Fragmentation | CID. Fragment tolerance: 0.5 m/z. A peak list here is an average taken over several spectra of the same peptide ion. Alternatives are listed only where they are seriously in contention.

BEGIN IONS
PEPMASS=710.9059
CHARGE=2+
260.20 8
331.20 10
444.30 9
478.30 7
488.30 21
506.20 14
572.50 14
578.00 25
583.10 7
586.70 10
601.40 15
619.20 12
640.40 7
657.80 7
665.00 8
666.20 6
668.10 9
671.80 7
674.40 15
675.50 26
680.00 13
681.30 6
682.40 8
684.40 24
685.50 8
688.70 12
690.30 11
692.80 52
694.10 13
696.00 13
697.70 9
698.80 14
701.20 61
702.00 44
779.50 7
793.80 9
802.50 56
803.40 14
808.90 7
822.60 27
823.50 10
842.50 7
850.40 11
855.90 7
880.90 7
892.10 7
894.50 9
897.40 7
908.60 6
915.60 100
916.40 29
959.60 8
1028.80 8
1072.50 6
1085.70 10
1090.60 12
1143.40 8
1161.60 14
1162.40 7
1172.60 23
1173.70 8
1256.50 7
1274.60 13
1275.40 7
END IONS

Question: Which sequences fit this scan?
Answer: FTSGILTEQLALK (confident)

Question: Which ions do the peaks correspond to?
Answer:
| m/z | ion |
|---|---|
| 915.60 | y8 |
| 701.20 | y6 |
| 802.50 | y7 |
| 916.40 | y8 isotope |
| 684.40 | y6-NH3 |
| 1172.60 | y11 |
| 488.30 | b5-H2O |
| 601.40 | b6-H2O |
| 506.20 | b5 |
| 1161.60 | b11 |
| 803.40 | y7 isotope |
| 572.50 | y5 |
| 1274.60 | b12 |
| 619.20 | b6 |
| 1090.60 | b10 |
| 586.70 | y11 2+ |
| 331.20 | y3 |
| 1085.70 | y10 |
| 444.30 | y4 |
| 260.20 | y2 |
| 1143.40 | b11-H2O |
| 1028.80 | y9 |
| 685.50 | y6-NH3 isotope |
| 1173.70 | y11 isotope |
| 959.60 | b9-H2O |
| 1275.40 | b12 isotope |
| 897.40 | y8-H2O |
| 478.30 | a5 |
| 1162.40 | b11 isotope |
| 1072.50 | b10-H2O |

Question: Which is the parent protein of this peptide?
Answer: Uncharacterized protein C15D4.11c (SPBC15D4.11c, O74316), residues 35 to 47.

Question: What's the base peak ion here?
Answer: m/z 915.60, ion y8, the last 8 residues (LTEQLALK), charge 1+.

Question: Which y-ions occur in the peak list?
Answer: y2, y3, y4, y5, y6, y7, y8, y9, y10 and y11.